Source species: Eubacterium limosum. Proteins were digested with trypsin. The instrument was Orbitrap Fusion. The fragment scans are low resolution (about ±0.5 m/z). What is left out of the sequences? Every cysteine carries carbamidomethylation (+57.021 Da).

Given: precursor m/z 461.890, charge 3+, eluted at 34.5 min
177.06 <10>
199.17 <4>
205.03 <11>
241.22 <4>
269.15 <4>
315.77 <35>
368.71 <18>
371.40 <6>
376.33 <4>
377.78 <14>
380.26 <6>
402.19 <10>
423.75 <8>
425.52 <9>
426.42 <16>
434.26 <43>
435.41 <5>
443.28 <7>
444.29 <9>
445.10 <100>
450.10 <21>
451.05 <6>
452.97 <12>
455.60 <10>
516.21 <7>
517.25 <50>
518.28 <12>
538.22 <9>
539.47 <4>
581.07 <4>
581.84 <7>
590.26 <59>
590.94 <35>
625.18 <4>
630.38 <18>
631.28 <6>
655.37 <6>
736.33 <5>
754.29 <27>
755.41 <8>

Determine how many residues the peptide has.
Residue count: 12.

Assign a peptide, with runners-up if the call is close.
GFFDASELDNLR [almost certain]

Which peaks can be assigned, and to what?
m/z 590.26: y10++
m/z 517.25: y4
m/z 434.26: b8++
m/z 315.77: y5++
m/z 754.29: b7
m/z 630.38: y5
m/z 368.71: b7-H2O++
m/z 377.78: b7++
m/z 518.28: y4 iso1
m/z 205.03: b2
m/z 402.19: y3
m/z 177.06: a2
m/z 538.22: b5
m/z 423.75: y7++
m/z 755.41: b7 iso1
m/z 380.26: y6++
m/z 631.28: y5 iso1
m/z 736.33: b7-H2O
m/z 625.18: b6

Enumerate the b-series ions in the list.
b2, b5, b6, b7 and b8.